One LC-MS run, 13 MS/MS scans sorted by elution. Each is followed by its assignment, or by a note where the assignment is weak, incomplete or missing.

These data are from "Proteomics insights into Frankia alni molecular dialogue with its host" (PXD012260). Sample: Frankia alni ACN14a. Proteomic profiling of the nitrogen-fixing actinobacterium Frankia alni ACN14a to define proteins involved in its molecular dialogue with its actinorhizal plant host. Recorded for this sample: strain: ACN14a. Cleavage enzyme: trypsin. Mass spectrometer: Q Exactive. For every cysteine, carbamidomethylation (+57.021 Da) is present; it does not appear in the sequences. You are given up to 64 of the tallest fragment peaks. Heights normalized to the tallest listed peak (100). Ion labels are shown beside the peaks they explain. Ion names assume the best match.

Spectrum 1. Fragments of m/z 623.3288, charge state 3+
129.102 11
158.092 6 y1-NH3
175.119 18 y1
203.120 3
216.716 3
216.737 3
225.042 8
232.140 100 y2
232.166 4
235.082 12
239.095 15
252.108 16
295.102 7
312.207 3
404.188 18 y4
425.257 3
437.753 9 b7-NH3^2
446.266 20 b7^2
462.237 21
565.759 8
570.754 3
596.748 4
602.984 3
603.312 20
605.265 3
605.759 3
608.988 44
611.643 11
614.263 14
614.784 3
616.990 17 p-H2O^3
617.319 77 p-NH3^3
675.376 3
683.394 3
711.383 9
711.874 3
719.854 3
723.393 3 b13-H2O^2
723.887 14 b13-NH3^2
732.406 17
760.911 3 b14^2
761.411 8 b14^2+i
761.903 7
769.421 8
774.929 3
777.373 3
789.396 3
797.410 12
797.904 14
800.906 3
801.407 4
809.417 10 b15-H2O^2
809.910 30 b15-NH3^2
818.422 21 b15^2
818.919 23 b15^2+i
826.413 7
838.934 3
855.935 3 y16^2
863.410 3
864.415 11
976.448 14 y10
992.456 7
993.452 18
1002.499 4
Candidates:
1. RVRPRPEPFAAADGDGR selected as M+1 | leaning, 75%
2. other | doubtful, 25%

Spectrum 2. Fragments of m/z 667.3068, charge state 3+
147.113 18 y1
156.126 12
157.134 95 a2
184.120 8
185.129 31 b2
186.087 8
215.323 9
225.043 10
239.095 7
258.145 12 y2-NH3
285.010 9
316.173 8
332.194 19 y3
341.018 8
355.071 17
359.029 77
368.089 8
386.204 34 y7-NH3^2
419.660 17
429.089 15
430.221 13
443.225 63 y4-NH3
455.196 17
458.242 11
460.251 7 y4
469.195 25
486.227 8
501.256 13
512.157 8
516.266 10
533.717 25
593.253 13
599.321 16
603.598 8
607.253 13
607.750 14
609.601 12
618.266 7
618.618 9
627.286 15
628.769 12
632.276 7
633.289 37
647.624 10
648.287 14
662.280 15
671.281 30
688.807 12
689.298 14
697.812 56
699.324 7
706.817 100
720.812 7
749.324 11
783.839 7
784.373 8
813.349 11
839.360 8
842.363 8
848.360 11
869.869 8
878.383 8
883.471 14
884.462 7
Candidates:
1. ALEEGQRVEFQVTQGQK with an iron(III) ion in place of three protons (+52.911 Da); the site is not settled | doubtful, 35%
2. other | leaning, 65%

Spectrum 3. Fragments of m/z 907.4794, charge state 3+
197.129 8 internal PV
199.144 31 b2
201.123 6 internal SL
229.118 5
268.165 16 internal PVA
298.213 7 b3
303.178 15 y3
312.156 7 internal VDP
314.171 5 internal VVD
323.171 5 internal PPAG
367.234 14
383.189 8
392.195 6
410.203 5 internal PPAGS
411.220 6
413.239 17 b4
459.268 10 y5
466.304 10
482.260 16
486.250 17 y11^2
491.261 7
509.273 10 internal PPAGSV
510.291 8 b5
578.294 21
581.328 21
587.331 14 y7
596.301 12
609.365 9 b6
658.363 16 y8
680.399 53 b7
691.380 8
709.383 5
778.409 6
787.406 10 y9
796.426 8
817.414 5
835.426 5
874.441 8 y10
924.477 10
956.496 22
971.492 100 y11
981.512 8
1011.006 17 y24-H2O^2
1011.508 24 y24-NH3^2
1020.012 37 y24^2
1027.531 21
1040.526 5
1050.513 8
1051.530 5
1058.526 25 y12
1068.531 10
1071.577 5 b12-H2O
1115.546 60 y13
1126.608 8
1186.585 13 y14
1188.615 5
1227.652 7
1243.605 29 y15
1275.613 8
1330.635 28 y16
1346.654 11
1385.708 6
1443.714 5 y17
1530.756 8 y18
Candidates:
1. VVVDPVAPPAGSVSLSGAGSPSEAGAGVGAR selected as M+2 | confident, 99%

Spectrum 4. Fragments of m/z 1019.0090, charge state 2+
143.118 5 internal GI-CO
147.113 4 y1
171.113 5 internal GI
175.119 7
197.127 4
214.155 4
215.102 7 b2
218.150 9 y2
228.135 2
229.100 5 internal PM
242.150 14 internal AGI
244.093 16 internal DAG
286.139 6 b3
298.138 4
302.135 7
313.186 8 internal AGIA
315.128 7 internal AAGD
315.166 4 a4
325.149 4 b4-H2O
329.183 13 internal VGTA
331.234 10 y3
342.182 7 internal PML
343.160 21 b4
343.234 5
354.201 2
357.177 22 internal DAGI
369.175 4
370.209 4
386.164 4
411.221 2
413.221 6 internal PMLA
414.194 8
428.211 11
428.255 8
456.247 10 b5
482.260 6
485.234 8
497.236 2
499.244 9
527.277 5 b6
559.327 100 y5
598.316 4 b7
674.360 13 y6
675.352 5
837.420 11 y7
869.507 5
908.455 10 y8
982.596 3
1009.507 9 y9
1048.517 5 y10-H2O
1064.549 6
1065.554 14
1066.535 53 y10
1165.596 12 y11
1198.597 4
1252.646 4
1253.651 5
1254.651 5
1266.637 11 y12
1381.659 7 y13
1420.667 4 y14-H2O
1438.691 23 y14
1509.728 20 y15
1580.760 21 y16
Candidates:
1. VDAGIAAGDTVGTAYDPMLAK selected as M+1 | confident, 99%

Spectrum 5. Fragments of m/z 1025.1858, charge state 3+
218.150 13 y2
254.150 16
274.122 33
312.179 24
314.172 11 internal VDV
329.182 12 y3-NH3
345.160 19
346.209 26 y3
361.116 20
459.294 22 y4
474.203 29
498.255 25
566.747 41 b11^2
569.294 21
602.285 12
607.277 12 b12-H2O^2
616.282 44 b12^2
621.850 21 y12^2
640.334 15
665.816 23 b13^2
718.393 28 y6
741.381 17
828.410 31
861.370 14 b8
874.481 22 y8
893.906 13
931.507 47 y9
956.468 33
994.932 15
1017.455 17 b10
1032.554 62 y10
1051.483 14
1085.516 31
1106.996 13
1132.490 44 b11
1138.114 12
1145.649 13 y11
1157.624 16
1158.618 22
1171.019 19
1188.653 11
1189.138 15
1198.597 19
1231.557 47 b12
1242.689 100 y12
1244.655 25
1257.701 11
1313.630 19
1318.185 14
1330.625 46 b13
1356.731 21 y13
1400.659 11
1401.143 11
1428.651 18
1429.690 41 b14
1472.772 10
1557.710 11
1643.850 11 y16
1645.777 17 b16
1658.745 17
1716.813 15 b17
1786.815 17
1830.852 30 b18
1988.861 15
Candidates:
1. TTQGSRDDGVDVVVTDANPITGGVCVIQAK selected as M+1 | confident, 99%

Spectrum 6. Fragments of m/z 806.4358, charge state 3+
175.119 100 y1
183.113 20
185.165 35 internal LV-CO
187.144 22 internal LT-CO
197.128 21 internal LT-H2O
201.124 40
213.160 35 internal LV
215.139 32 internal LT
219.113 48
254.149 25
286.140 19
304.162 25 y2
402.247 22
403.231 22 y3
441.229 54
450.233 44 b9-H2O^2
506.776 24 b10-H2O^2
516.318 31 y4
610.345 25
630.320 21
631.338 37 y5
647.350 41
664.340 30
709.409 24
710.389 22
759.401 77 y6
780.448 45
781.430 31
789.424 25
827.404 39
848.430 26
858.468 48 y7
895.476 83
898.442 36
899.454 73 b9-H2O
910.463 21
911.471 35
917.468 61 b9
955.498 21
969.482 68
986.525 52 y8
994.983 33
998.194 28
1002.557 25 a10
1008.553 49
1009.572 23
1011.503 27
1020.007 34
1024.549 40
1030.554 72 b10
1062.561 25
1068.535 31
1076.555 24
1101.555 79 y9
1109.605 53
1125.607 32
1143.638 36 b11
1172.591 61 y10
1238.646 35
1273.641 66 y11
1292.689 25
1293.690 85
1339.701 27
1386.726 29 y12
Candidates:
1. AGRSELTTTILTADQVQDLVER selected as M+1 | fairly confident, 90%

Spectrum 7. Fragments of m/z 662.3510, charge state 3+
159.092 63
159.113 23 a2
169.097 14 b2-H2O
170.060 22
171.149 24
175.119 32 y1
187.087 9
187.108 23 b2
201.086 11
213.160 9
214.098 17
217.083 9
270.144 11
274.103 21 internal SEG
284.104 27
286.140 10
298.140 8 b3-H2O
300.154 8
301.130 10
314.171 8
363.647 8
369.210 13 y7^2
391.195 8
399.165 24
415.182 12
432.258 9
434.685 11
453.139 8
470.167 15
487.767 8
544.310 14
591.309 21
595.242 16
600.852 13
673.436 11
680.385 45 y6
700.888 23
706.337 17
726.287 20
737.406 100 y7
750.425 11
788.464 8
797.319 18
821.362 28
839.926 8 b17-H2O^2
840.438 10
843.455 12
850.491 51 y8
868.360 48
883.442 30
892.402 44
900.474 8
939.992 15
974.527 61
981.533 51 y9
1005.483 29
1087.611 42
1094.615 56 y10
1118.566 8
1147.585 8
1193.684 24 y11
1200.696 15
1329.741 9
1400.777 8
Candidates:
1. VSEGMSSLVLMIGPGHTLR selected as M+1 | fairly confident, 90%

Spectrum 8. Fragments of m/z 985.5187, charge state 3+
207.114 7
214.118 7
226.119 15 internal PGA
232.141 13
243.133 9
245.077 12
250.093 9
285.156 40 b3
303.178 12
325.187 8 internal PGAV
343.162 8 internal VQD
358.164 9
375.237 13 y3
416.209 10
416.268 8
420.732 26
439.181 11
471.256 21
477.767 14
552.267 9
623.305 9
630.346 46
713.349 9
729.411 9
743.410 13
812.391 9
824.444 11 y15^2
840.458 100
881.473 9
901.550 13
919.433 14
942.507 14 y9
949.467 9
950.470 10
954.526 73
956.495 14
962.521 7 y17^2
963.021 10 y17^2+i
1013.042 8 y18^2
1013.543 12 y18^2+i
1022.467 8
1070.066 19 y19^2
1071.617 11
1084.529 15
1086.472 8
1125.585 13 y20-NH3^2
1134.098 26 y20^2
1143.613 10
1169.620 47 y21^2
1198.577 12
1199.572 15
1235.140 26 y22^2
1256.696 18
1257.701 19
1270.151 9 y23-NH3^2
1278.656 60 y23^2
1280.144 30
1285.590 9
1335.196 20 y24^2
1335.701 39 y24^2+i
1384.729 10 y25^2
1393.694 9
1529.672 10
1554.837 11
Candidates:
1. GQVLSMAQNTYLFSTTRIPGAVQDTVR selected as M+1 | fairly confident, 90%

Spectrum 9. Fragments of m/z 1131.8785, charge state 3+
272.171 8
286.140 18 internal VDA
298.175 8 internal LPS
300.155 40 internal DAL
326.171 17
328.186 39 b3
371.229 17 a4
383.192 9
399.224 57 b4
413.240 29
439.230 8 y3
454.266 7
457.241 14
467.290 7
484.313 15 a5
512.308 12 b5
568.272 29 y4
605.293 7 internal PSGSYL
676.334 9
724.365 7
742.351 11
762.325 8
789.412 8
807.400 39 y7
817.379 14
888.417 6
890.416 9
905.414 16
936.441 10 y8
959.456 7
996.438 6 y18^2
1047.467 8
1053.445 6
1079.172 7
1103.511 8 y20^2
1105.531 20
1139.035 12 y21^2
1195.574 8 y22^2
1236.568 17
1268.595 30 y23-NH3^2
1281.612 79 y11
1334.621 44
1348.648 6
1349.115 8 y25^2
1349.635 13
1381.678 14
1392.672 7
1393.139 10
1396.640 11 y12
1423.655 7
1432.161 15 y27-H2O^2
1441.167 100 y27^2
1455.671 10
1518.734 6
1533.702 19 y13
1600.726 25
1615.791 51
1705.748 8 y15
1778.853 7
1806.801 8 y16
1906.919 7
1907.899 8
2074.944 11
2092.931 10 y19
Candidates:
1. LVDALPSGSYLALTNATGDHDPTFEPAAETYR selected as M+1 | confident, 99%

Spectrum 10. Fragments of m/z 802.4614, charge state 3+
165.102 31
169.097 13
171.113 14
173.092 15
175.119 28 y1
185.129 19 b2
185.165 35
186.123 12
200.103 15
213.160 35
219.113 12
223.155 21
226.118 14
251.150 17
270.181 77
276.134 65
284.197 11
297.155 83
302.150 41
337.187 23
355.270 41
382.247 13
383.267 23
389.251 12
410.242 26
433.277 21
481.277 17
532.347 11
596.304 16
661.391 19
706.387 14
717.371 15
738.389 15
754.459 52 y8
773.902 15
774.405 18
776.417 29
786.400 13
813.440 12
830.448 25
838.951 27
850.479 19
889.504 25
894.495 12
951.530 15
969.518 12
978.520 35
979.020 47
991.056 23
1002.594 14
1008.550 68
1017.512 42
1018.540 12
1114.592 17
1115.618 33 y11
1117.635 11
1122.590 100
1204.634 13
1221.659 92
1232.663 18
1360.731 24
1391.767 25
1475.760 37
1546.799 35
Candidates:
1. AILPAGHPVLFATPTYPGALAVAR selected as M+2 | tentative, 60%
2. other | tentative, 40%

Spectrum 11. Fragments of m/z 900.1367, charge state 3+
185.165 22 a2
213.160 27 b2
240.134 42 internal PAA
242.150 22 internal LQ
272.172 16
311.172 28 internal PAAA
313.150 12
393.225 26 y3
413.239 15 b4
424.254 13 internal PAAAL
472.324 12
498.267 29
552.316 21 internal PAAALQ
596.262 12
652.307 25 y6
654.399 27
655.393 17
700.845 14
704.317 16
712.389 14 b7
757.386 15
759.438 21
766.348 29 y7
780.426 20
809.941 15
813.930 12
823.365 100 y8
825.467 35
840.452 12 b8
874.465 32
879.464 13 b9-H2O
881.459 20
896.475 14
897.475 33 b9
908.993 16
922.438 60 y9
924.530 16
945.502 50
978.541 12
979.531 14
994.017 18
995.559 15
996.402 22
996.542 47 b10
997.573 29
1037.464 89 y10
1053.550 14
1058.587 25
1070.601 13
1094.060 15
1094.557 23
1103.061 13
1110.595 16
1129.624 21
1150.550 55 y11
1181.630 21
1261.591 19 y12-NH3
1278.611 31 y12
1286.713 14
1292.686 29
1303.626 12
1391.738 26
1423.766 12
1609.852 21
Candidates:
1. LVAELEGQGVPAAALQLDVGNSGDFAR selected as M+1 | confident, 99%

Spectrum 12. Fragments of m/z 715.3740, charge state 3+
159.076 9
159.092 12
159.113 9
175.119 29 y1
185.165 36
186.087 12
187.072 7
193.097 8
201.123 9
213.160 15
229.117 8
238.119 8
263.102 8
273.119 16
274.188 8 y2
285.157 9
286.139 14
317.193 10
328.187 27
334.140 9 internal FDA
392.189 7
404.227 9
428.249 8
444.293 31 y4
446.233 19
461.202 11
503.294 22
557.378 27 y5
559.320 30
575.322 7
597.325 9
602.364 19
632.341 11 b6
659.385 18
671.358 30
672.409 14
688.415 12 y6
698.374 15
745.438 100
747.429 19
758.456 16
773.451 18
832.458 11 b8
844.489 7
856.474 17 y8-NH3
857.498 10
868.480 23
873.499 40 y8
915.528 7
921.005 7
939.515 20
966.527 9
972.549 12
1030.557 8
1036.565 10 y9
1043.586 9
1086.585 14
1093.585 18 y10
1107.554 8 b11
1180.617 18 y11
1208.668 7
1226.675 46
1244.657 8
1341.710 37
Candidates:
1. GLKFDAISMSGYQGMLGLVR selected as M+1 | confident, 99%

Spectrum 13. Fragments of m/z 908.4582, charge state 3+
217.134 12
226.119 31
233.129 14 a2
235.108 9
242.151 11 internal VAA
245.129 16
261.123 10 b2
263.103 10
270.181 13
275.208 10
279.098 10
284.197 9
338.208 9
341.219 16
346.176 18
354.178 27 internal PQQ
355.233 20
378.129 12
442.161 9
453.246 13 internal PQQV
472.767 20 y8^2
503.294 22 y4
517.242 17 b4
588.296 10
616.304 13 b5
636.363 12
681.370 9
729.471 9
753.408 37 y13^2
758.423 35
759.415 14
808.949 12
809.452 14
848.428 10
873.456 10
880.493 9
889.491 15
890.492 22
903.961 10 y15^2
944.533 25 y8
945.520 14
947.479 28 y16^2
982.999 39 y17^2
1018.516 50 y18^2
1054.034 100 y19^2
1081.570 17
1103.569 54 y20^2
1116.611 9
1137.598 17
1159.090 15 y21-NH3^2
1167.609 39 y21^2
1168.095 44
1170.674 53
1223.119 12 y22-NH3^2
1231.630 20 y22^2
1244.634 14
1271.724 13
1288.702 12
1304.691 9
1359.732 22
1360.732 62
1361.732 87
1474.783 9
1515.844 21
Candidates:
1. YPQQVAAASWDSVIFDIGRDSLQR selected as M+1 | fairly confident, 90%